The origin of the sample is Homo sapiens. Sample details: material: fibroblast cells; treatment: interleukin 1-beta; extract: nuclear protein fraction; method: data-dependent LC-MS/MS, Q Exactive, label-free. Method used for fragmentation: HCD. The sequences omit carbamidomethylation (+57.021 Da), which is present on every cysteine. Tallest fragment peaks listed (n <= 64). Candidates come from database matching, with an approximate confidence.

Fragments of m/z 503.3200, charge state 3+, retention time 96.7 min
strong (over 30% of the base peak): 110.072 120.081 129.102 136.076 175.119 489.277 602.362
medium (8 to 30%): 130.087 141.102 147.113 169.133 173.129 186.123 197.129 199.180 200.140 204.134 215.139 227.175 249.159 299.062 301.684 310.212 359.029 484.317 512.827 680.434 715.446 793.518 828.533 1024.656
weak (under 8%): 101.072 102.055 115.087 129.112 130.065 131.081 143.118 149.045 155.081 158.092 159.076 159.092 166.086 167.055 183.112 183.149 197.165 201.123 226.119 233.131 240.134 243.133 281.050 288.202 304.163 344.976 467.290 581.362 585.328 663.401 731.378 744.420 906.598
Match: KLLEPVLLLGKER (confidence 0.90)
Formula: C70H126N18O18; Monoisotopic mass: 1506.9497 Da; Mass error: -7.7 ppm; Matched intensity: 37%; Organism: Homo sapiens; Order taken from the database: K1-E4, G10-K11
Matched peaks: immonium E at 102.055, immonium R at 129.112, y1-NH3 at 158.092, b3-H2O 2+ at 169.133, y1 at 175.119, y5 2+ at 301.684, y2 at 304.163, int(PVL) at 310.212, b4-NH3 at 467.290, b4 at 484.317, y4 at 489.277, y9 2+ at 512.827, b5 at 581.362, y5-NH3 at 585.328, y5 at 602.362, b6-NH3 at 663.401, b6 at 680.434, y6 at 715.446, b7 at 793.518, y7 at 828.533, b8 at 906.598, y9 at 1024.656